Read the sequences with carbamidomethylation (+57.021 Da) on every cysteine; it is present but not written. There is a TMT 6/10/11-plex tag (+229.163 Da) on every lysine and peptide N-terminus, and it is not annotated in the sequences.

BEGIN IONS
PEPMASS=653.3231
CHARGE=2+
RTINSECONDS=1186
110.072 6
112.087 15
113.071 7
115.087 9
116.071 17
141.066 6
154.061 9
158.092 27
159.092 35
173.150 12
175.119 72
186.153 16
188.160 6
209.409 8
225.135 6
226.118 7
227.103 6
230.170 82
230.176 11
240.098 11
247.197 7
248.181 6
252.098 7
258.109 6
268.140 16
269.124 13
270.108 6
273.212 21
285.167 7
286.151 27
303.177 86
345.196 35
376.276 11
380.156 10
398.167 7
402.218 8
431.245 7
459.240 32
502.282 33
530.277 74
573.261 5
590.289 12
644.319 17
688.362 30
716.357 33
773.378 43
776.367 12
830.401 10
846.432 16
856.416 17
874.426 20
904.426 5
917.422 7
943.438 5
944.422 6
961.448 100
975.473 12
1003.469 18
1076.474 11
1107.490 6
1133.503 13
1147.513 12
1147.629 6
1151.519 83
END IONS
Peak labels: y1 +R 175.119 | y2 +Q 303.177 | y5 +GTE 590.289 | y6 +W 776.367 | y8 +GA 904.426 | y9 +G 961.448 | b1 +D 345.196 | b2 +G 402.218 | b3 +G 459.240 | b4 +A 530.277 | b5 +W 716.357 | b6 +G 773.378 | b7 +T 874.426 | b8 +E 1003.469 | y1-17 158.092 | y2-18 285.167 | y2-17 286.151 | y5-17 573.261 | y9-18 943.438 | y9-17 944.422 | b7-18 856.416 | a3 431.245 | a4 502.282 | a5 688.362 | a7 846.432 | a8 975.473 | prec-18^2 644.319 | EQ-18 internal 240.098 | EQ internal 258.109 | immonium R-17 112.087 | immonium W 159.092 | whole tag 230.170
Likeliest peptide: DGGAWGTEQR
ID confidence: secure, 99%
Elemental formula: C52[13C]4H85N16[15N]O19
Monoisotopic mass: 1304.6312 Da
Explained intensity: 71%
Backbone bonds with an ion: 9 of 9
Protein match: Galectin-1 (LGALS1, P09382)
Protein positions: 65-74
Stretches of unproven order: none

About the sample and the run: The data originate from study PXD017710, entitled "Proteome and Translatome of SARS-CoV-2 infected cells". Source organism: Homo sapiens. Methanol/chloroform precipitation, urea lysis, LysC/trypsin digestion, C18 SepPak desalting, TMT labelling, pooling, high-pH reversed-phase fractionation (8 fractions); Q Exactive HF. Recorded for this sample: run type: fraction series; material: cells; fraction: 3. Digestion enzyme: trypsin. Which instrument and fragmentation? Q Exactive HF and HCD.